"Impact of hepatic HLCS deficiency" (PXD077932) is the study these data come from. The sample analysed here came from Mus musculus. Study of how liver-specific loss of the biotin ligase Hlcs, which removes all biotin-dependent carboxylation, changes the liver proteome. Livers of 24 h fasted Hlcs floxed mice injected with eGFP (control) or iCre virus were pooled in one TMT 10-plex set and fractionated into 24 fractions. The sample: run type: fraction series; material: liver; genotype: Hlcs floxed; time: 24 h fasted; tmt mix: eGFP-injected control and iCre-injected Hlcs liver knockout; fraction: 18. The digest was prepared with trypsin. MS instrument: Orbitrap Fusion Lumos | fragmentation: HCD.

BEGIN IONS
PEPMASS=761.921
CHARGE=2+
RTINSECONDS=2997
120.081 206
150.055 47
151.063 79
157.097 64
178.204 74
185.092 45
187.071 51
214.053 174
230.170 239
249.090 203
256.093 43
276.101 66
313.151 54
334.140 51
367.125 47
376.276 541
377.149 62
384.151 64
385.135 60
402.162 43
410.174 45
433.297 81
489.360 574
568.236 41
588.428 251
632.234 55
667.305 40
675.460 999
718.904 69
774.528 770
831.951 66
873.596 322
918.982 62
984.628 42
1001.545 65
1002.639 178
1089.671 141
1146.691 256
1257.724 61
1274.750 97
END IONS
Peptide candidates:
1. TM(+15.99)QGSEVVSVLK(+229.16) (confidence 99%)
Elemental formula: C62[13C]4H116N15[15N]O22S | Monoisotopic mass: 1521.8275 Da | Matched intensity: 78% | Backbone bonds with an ion: 10 of 11 | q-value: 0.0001
Assignments: b2-CH4SO at 185.09, intact tag at 230.17, b2 at 249.09, internal-M(+15.99)Q at 276.10, b3-CH4SO at 313.15, y1 at 376.28, b3 at 377.15, internal-QGSE at 402.16, y2 at 489.36, y3 at 588.43, b6-H2O at 632.23, y4 at 675.46, y5 at 774.53, y6 at 873.60, y7-H2O at 984.63, y7 at 1002.64, y8 at 1089.67, y9 at 1146.69, y10-NH3 at 1257.72, y10 at 1274.75